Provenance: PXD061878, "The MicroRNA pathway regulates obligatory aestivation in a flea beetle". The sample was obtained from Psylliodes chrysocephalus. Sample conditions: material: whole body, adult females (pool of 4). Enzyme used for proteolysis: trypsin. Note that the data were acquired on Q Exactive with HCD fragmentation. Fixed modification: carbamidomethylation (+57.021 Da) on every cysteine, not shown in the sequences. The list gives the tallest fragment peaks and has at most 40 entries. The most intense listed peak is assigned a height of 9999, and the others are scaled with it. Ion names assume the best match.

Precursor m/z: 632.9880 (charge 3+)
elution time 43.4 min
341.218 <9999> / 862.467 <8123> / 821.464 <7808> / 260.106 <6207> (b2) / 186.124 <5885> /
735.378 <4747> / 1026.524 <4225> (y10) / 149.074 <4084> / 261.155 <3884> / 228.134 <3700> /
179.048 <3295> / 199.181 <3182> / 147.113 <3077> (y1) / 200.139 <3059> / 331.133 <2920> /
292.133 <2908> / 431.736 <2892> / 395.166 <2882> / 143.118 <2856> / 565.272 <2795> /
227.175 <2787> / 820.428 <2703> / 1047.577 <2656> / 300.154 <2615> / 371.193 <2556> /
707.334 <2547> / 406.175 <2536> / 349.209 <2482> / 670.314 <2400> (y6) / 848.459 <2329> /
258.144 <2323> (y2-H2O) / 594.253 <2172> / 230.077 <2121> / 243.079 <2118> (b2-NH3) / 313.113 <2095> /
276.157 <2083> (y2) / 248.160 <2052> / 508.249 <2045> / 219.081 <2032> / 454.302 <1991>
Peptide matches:
- MQAALDLQSGVLHAADEK, good, 90%
Mods: none
Formula: C80H133N23O28S
Precursor error: +0.6 ppm
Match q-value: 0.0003
Taxon: Psylliodes chrysocephalus
Residues whose order the peaks leave open: M1-Q2, A3-Q8, S9-L12, H13-D16